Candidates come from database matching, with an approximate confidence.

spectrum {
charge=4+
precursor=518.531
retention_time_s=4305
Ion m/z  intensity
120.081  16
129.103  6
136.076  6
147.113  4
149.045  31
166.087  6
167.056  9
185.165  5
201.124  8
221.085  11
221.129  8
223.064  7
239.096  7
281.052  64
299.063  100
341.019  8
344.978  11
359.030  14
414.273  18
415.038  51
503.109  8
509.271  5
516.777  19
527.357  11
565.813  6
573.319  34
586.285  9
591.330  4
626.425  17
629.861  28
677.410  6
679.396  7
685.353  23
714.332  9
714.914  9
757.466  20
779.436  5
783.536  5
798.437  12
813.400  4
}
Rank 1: VGDEIEAVILTLDRDERK (90%)
Formula: C88H151N25O32; Theoretical neutral mass: 2070.0957 Da; Cleavages seen: 7 of 17; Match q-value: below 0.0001; Order not shown by the fragments: V1-I5, T11-R17
Matched peaks:
ion	m/z
y1 +K	147.113
y8^2	516.777
y9^2 +L	573.319
y10^2 +I	629.861
y11^2 +V	679.396
y12^2 +A	714.914
y13^2 +E	779.436
b7	714.332
b8 +V	813.400
a2	129.103

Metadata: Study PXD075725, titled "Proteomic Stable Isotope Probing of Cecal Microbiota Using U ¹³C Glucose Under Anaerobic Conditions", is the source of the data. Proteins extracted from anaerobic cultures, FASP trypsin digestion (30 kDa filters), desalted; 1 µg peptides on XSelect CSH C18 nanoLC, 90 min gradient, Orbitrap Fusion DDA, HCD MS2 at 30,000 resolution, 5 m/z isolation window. Sample conditions: organism: mouse cecal microbiota; treatment: 100% U-13C glucose labelling; medium: deoxygenated M9 medium with 0.3 g/L sodium thioglycolate; setting: anaerobic incubation. The peptides come from proteins digested with trypsin. The spectra come from Orbitrap Fusion Lumos, and fragmentation was by HCD.